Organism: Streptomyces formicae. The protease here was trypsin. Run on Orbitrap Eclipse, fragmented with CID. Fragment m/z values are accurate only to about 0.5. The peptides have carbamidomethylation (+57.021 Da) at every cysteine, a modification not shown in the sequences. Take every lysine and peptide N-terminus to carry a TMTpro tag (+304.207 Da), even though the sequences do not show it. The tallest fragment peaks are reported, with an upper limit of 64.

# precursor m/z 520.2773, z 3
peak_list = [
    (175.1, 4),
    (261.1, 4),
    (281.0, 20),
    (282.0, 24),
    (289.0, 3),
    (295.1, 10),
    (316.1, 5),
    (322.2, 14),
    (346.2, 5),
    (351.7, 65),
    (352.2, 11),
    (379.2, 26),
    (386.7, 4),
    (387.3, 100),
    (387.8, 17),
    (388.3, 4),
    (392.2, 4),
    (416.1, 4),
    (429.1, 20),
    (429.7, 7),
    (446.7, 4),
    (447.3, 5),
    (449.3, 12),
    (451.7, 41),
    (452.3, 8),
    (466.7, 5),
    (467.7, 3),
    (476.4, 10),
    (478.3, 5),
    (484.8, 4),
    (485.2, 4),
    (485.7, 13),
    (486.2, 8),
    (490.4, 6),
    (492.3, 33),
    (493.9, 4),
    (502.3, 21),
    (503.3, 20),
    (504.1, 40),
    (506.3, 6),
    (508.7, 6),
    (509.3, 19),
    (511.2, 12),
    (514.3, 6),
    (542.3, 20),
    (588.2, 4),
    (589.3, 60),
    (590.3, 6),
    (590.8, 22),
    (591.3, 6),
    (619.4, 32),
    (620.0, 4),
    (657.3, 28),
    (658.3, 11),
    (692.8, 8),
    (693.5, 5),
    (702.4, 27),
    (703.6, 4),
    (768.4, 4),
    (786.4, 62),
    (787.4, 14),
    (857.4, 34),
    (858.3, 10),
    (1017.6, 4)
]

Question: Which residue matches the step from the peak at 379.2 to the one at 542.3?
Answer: The step is 163.1; tyrosine (Y) has residue mass 163.1 and matches it.

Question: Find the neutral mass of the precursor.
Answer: That works out to 1557.810 Da: (m/z − 1.00728) × 3.

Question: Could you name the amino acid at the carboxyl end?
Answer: That is arginine (R).

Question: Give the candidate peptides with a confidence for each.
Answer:
1) AAAALAEDYGFR: 99%

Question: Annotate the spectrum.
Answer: 387.3 [b6(2+)] | 786.4 [y6] | 589.3 [b4] | 451.7 [b7(2+)] | 857.4 [y7] | 619.4 [b10(2+)] | 657.3 [y5] | 702.4 [b5] | 379.2 [y3] | 590.8 [b9(2+)] | 429.1 [y7(2+)] | 542.3 [y4] | 509.3 [b8(2+)] | 787.4 [y6+i] | 322.2 [y2] | 485.7 [y8(2+)] | 658.3 [y5+i] | 858.3 [y7+i] | 692.8 [b11(2+)] | 490.4 [a3] | 590.3 [b4+i] | 447.3 [b2] | 1017.6 [b8] | 175.1 [y1] | 703.6 [b5+i]

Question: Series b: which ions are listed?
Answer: b2, b4, b5, b6, b7, b8, b9, b10 and b11.

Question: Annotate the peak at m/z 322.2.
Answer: It is y2 at m/z 322.2: the last 2 residues (FR), charge 1+.